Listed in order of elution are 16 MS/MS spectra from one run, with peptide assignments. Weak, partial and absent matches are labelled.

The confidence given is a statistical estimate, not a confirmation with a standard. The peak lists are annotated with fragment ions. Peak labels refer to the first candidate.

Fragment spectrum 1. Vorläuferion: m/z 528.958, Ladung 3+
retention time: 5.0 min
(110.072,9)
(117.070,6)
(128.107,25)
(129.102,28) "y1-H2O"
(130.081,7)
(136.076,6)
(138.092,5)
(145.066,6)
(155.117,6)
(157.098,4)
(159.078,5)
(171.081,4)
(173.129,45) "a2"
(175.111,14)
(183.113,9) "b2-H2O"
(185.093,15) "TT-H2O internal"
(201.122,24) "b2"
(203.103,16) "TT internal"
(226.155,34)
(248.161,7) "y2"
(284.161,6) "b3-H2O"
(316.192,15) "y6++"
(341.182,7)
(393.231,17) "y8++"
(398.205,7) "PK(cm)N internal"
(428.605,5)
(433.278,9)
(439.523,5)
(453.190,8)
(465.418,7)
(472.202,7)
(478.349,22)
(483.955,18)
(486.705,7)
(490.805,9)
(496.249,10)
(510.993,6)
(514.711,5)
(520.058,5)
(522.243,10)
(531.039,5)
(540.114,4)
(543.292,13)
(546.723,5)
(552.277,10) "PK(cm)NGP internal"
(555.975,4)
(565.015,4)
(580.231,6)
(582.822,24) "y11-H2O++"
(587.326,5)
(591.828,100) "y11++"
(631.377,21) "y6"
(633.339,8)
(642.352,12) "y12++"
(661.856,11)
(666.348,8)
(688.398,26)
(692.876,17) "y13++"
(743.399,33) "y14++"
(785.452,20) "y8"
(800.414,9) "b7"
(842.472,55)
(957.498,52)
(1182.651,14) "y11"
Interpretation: VTTTPK(cm)NGPGPTKTK, probability 25%
Precursor neutral mass: 1583.852 Da

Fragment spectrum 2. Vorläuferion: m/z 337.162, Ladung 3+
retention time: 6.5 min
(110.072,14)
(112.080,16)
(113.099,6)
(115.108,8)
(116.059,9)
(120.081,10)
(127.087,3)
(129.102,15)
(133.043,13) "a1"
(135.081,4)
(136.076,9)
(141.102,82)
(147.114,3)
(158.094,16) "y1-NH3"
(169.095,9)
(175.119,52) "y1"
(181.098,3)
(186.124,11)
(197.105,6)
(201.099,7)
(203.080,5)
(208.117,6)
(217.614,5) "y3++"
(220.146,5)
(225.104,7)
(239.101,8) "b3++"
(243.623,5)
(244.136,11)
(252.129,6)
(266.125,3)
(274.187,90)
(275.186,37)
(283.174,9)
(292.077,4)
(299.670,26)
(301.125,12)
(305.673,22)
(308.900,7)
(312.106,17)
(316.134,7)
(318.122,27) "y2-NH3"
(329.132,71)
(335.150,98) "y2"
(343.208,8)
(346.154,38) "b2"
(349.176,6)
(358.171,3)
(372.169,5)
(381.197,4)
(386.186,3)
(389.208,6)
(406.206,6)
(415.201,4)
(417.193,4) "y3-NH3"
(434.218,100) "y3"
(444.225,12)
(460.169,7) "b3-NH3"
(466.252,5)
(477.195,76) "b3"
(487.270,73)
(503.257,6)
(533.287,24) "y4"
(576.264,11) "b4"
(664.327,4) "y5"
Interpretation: C(cam)K(cam)MVVC(cam)R, probability 50%; alternatively (cam)-C(cam)KMVVC(cam)R, probability 25%
These differ only in where the modification sits.
Precursor neutral mass: 1008.464 Da

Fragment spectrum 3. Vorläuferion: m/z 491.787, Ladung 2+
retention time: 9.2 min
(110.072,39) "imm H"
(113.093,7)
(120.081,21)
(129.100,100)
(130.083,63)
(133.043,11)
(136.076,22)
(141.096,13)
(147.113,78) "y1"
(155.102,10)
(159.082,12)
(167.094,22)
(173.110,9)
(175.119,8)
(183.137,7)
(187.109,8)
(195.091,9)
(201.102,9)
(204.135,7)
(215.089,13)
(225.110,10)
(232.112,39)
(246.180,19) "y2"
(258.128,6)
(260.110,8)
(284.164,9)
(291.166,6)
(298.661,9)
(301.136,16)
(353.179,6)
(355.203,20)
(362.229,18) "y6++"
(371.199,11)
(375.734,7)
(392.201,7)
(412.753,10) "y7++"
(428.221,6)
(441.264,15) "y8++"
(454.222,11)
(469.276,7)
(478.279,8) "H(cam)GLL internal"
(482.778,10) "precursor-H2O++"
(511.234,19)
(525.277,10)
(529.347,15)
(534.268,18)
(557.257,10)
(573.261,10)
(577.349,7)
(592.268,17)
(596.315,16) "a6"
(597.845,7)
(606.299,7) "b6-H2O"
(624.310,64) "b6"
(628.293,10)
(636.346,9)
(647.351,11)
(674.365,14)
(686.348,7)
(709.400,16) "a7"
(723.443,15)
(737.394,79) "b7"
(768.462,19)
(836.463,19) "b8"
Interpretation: TGTH(cam)GLLVK, probability 75%
Precursor neutral mass: 981.559 Da

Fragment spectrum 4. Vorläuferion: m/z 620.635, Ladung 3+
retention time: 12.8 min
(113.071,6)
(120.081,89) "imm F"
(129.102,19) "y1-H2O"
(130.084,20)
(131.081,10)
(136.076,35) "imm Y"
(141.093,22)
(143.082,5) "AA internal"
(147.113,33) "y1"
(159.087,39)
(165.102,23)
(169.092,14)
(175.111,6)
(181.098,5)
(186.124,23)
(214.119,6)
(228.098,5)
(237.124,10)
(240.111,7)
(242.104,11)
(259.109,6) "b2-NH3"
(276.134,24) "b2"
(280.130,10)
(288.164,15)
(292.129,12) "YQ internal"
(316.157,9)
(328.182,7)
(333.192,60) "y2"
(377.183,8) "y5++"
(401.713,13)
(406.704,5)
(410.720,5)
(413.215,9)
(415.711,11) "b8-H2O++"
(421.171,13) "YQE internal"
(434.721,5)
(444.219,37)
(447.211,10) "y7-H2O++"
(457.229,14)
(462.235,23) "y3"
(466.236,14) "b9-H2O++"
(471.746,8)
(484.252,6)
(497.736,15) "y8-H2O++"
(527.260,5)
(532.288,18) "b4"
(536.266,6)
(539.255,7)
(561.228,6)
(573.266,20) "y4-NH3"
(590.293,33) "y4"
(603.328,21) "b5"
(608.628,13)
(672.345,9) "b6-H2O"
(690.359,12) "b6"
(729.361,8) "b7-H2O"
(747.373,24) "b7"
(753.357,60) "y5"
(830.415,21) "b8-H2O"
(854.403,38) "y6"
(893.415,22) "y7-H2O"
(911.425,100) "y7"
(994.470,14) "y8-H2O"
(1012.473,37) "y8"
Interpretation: FQK(cam)AASGTTGTYQEWK, probability 70%
Precursor neutral mass: 1858.883 Da

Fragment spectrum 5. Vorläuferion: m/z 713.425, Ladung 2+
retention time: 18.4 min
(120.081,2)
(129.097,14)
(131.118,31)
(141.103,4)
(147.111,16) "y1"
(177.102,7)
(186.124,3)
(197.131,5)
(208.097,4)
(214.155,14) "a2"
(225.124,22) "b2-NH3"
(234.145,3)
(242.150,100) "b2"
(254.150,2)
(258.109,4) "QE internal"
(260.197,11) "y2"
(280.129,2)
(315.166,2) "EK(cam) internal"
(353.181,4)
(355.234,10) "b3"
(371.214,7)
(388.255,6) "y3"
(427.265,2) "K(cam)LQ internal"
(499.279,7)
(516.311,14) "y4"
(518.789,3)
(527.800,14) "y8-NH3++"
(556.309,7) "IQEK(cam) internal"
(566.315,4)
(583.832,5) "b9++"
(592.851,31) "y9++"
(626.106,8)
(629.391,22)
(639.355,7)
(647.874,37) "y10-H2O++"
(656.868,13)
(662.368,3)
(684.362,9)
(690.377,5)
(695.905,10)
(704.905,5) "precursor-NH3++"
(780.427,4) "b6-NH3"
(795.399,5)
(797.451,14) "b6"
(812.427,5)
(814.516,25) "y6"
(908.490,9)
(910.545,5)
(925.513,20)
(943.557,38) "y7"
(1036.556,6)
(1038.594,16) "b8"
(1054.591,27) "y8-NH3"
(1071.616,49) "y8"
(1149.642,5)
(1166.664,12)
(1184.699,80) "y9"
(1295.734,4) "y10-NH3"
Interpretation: IQIQEK(cam)LQQLK, probability 75%
Precursor neutral mass: 1424.835 Da

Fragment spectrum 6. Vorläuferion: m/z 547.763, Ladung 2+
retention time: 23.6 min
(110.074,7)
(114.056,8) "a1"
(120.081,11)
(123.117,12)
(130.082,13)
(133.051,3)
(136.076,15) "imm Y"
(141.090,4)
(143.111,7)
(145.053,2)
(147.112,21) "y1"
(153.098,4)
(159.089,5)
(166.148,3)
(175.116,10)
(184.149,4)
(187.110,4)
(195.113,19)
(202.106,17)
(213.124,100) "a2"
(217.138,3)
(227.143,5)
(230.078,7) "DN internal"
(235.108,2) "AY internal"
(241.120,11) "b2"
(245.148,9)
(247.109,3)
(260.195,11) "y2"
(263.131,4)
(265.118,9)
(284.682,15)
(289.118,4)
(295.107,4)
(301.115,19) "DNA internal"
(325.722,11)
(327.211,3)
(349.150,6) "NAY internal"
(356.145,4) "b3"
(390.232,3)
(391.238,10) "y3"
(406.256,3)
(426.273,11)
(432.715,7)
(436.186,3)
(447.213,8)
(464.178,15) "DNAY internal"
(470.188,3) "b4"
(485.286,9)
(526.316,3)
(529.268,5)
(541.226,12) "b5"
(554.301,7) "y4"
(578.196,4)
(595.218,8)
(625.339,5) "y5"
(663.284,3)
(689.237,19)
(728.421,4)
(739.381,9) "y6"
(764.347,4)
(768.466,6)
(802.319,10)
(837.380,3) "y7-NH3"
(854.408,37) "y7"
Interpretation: (+26)-DVDNAYMIK, probability 85%
Protein's organism: Homo sapiens
Precursor neutral mass: 1093.511 Da
Residues the ladder does not order: D1-V2

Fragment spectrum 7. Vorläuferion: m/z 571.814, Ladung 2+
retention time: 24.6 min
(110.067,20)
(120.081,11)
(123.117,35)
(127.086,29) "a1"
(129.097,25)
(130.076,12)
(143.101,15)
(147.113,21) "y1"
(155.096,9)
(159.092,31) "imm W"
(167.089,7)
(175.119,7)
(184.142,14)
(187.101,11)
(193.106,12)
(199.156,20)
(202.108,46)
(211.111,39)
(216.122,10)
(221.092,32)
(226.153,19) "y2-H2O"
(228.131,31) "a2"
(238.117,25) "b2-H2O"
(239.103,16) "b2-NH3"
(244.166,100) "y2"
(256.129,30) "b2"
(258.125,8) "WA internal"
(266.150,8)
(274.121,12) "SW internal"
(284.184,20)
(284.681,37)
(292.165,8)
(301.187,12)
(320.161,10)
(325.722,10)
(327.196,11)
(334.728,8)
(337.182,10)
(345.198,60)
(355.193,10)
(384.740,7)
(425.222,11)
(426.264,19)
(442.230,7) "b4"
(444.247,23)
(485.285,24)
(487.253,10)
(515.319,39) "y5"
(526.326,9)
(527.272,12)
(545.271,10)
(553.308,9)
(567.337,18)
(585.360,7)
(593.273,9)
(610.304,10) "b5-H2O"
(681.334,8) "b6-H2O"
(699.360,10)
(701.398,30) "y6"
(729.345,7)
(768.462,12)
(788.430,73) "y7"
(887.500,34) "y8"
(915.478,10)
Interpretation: (+26)-QTVSWAVTPK, probability 85%
Precursor neutral mass: 1141.613 Da
Residues the ladder does not order: Q1-T2, A6-T8

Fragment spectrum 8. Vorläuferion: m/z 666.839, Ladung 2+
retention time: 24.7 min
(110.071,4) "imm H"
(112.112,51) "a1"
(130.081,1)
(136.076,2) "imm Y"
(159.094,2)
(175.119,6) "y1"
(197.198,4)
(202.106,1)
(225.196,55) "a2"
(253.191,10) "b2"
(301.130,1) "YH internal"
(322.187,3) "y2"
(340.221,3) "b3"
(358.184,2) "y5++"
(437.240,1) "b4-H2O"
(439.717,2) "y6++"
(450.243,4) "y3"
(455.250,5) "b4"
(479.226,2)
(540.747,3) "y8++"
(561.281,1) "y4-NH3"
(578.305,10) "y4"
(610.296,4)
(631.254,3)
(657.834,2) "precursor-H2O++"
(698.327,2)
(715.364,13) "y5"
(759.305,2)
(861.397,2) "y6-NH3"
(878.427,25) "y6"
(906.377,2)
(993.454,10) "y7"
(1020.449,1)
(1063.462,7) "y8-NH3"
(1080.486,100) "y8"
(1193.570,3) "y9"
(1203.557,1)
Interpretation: (+26)-IISDYHQQFR, probability 85%
Protein's organism: Homo sapiens
Precursor neutral mass: 1331.663 Da
Residues the ladder does not order: none

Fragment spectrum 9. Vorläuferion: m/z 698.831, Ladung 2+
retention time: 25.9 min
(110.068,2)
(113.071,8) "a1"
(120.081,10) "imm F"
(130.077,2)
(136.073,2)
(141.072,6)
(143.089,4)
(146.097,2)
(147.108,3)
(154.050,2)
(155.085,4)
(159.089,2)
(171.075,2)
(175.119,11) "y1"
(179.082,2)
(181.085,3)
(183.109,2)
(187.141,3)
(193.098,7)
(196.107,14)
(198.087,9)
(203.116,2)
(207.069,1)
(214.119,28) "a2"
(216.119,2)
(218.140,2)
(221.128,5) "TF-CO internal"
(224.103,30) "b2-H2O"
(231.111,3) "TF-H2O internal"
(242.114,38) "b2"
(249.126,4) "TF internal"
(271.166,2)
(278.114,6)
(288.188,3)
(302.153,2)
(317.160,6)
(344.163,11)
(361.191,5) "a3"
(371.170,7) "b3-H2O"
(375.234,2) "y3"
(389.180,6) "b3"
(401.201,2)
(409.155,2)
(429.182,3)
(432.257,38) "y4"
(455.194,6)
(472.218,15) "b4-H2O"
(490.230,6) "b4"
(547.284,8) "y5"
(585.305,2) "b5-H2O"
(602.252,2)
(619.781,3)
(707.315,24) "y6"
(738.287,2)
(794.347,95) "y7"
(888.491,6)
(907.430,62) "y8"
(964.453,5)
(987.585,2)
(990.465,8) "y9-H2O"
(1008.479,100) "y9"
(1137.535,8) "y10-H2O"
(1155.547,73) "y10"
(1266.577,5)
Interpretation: (+26)-NTFTLSC(cam)DGSLR, probability 85%
Protein's organism: Homo sapiens
Precursor neutral mass: 1395.647 Da
Residues the ladder does not order: N1-T2, S10-L11

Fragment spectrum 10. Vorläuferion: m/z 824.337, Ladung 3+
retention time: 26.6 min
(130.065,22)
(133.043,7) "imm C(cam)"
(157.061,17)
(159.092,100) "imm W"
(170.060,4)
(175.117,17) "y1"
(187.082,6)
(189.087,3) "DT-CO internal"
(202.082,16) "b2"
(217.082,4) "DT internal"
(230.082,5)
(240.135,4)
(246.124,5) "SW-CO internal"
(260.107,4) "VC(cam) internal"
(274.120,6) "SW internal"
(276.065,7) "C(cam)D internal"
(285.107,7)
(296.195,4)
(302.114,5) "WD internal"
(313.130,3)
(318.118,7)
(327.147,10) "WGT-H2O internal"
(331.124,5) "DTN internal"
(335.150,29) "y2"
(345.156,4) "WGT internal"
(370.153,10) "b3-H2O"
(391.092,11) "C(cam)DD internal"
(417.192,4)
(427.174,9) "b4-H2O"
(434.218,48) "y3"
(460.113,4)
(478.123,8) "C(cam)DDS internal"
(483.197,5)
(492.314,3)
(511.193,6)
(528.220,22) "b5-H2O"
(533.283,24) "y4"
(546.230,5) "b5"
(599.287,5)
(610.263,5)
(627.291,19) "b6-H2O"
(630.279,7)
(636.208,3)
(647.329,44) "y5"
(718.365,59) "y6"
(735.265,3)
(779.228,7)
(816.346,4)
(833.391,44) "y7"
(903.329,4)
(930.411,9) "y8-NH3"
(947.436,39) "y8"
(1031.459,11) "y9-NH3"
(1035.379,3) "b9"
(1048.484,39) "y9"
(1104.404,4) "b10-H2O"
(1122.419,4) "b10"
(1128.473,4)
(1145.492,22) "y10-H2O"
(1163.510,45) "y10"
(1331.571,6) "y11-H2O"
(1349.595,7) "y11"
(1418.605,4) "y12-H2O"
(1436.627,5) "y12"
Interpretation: (cam)-GSWGTVC(cam)DDSWDTNDANVVC(cam)R, probability 55%
Precursor neutral mass: 2469.989 Da

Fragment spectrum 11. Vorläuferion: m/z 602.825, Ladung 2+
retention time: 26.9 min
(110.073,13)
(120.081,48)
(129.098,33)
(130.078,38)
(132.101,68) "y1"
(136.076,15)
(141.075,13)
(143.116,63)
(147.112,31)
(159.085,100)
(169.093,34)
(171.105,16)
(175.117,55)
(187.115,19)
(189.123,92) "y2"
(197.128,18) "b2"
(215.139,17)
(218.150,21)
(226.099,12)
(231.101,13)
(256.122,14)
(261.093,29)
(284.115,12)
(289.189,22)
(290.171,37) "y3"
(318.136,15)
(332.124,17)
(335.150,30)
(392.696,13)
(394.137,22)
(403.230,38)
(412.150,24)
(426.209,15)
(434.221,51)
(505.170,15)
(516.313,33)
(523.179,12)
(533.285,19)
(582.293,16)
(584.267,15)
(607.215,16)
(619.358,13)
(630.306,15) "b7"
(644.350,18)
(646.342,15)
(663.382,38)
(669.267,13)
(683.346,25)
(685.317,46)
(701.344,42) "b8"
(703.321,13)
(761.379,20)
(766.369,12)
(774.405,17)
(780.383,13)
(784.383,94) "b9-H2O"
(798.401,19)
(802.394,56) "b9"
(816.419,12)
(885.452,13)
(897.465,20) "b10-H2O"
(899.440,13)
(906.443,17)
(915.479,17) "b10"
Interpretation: VPGTSTSATLTGL, probability 99%
Protein's organism: Homo sapiens
Precursor neutral mass: 1203.635 Da
Residues the ladder does not order: V1-P2, G3-S7

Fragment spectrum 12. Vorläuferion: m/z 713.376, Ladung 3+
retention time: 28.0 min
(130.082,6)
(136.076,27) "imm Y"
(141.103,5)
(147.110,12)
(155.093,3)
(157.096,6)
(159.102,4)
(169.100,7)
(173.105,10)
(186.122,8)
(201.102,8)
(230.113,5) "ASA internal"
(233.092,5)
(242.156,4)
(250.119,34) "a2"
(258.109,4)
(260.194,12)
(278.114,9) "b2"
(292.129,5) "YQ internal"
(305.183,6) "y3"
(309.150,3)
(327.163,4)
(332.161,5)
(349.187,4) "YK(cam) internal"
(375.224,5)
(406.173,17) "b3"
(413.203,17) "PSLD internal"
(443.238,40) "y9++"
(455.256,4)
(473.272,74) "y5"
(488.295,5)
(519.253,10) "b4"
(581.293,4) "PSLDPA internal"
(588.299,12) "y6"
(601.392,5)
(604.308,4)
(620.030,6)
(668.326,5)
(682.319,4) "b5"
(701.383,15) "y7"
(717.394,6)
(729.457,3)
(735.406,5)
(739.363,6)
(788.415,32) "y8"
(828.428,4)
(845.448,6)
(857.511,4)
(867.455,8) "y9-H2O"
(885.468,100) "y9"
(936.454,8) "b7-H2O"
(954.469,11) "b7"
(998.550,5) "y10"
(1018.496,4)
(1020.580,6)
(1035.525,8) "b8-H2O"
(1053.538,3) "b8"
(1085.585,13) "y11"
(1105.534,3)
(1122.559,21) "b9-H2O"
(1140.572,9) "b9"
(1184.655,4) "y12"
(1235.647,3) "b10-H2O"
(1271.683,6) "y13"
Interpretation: NYQLYK(cam)SVSLPSLDPASAK, probability 90%
Protein's organism: Homo sapiens
Precursor neutral mass: 2137.106 Da
Residues the ladder does not order: N1-Y2, P15-A16, S17-K19

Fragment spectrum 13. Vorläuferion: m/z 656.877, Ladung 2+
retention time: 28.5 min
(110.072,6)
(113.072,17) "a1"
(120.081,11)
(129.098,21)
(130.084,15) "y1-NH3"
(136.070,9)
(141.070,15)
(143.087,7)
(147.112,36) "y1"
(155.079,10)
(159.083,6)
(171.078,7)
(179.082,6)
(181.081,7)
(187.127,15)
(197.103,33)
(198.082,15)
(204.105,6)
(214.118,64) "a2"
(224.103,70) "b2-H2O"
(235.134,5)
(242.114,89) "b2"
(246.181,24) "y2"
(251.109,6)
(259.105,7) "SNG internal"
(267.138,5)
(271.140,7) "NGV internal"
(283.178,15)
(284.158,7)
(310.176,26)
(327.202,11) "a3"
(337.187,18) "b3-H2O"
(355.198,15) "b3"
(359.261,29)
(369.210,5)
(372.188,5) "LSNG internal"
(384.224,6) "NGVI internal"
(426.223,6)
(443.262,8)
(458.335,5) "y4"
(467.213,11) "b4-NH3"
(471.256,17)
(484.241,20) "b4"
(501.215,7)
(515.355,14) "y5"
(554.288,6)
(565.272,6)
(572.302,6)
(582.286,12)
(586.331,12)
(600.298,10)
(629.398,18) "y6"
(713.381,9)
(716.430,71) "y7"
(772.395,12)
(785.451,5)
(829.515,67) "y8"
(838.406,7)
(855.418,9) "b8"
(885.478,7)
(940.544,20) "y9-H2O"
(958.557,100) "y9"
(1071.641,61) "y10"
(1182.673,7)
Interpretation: (+26)-NTLELSNGVIVK, probability 85%
Protein's organism: Homo sapiens
Precursor neutral mass: 1311.739 Da
Residues the ladder does not order: N1-T2, V9-I10

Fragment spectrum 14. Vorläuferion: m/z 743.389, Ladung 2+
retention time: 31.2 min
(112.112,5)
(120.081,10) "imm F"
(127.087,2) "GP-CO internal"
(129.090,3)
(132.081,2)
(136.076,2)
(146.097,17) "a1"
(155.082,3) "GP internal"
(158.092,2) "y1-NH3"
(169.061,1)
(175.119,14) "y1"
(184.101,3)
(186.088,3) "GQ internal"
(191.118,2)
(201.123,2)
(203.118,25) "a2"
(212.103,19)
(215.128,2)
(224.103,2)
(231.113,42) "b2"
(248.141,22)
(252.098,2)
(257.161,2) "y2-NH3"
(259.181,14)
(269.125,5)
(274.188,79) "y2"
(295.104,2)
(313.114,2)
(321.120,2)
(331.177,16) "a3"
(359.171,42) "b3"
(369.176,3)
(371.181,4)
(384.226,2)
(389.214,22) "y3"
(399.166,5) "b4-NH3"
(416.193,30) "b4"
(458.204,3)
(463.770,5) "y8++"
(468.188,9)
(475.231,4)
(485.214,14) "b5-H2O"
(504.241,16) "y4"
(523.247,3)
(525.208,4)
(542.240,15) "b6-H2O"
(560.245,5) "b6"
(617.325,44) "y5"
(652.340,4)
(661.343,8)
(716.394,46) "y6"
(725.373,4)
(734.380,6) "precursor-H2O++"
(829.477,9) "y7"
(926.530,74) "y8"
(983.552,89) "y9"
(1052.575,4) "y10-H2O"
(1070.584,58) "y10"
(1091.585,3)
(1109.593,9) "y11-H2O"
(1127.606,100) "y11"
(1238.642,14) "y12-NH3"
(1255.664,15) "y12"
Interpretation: (+26)-FGQGSGPIVLDDVR, probability 85%
Protein's organism: Homo sapiens
Precursor neutral mass: 1484.763 Da
Residues the ladder does not order: F1-G2

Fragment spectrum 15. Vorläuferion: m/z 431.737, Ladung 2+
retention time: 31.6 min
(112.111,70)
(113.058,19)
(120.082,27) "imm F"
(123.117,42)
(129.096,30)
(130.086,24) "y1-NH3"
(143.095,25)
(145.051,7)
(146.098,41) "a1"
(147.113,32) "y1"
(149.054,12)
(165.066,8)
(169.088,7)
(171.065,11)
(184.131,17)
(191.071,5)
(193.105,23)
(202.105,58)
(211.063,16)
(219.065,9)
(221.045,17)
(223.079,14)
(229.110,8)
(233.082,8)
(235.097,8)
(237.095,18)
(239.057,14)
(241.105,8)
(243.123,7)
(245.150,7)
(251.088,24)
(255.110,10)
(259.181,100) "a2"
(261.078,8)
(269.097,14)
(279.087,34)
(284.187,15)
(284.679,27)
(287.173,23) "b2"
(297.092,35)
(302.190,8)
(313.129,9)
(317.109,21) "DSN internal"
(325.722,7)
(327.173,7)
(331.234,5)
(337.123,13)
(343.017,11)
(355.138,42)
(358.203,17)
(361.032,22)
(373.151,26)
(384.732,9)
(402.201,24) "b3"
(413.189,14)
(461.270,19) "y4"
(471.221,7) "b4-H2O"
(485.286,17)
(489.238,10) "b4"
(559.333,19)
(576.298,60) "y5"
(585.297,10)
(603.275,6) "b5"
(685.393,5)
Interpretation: (+26)-FLDSNIK, probability 80%
Precursor neutral mass: 861.459 Da

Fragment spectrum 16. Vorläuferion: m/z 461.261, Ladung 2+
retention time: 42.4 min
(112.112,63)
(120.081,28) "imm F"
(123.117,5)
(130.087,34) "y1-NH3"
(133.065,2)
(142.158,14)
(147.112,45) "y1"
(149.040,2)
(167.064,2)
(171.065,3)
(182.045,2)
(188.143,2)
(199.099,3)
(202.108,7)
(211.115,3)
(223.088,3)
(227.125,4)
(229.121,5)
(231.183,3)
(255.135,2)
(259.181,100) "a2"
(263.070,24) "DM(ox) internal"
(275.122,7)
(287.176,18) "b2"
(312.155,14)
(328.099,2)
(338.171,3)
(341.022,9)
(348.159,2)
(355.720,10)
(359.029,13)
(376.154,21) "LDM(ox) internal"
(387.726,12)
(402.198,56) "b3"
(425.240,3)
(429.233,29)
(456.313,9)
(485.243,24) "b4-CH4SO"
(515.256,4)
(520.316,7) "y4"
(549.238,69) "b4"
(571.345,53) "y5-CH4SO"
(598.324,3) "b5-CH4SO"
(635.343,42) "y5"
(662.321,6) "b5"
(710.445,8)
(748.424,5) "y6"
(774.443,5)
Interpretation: (+26)-FLDM(ox)LIK, probability 85%
Protein's organism: Homo sapiens
Precursor neutral mass: 920.507 Da
Residues the ladder does not order: none

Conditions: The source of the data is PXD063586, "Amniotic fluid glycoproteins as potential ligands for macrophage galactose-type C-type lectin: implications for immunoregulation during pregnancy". The sample was taken from Homo sapiens. The study tests whether human amniotic fluid glycoproteins bind the macrophage galactose-type C-type lectin (MGL, CLEC10A), a possible immunoregulatory route during pregnancy. Amniotic fluid proteins were isolated by MGL pull-down and by the GalNAc-binding lectins WFL and VVL, and identified by LC-MS/MS. MGL-isolated proteins were also separated by gel into fractions. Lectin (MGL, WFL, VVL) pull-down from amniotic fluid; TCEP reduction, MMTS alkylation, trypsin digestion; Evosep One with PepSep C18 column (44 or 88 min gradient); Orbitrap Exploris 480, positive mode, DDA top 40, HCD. Sample conditions: material: amniotic fluid. Enzyme: trypsin. Acquired on Orbitrap Exploris 480.